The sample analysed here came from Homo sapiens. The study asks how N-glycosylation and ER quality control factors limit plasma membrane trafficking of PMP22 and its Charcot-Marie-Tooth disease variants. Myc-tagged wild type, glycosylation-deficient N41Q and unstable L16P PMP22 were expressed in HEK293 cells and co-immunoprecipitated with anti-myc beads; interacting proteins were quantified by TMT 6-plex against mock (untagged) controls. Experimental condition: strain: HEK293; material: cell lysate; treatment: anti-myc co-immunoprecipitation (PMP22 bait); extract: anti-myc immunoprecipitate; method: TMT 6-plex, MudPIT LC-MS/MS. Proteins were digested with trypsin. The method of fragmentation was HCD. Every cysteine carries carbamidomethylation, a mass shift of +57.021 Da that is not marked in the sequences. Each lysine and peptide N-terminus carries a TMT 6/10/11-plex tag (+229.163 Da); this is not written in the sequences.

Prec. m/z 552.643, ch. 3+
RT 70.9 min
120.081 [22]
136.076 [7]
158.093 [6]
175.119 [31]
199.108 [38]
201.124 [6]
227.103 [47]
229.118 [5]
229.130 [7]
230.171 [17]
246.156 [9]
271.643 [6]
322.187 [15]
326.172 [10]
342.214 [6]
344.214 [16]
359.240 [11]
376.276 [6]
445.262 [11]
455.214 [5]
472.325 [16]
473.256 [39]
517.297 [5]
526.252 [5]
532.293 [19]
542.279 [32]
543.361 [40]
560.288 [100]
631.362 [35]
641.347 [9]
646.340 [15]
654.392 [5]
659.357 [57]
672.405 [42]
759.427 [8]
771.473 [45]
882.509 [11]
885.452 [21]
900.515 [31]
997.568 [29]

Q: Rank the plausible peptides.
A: NESVPEVEALLAR
Posterior probability: 0.99

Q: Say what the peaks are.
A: 158.09 -> y(1)-NH3, 175.12 -> y(1), 199.11 -> int. PE-CO, 201.12 -> int. EV-CO, 227.10 -> int. PE, 229.12 -> int. EV, 229.13 -> y(2)-NH3, 230.17 -> cleaved tag, 246.16 -> y(2), 326.17 -> int. VPE, 342.21 -> y(3)-NH3, 344.21 -> b(1), 359.24 -> y(3), 445.26 -> a(2), 455.21 -> int. PEVE, 472.33 -> y(4), 473.26 -> b(2), 526.25 -> int. PEVEA, 532.29 -> a(3), 542.28 -> b(3)-H2O, 543.36 -> y(5), 560.29 -> b(3), 631.36 -> a(4), 641.35 -> b(4)-H2O, 654.39 -> y(6)-H2O, 659.36 -> b(4), 672.41 -> y(6), 771.47 -> y(7), 882.51 -> y(8)-H2O, 885.45 -> b(6), 900.52 -> y(8), 997.57 -> y(9)

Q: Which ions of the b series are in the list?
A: b1, b2, b3, b4 and b6.

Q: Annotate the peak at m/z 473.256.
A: The ion observed at m/z 473.256 is b(2). It represents the first 2 residues (NE), charge 1+.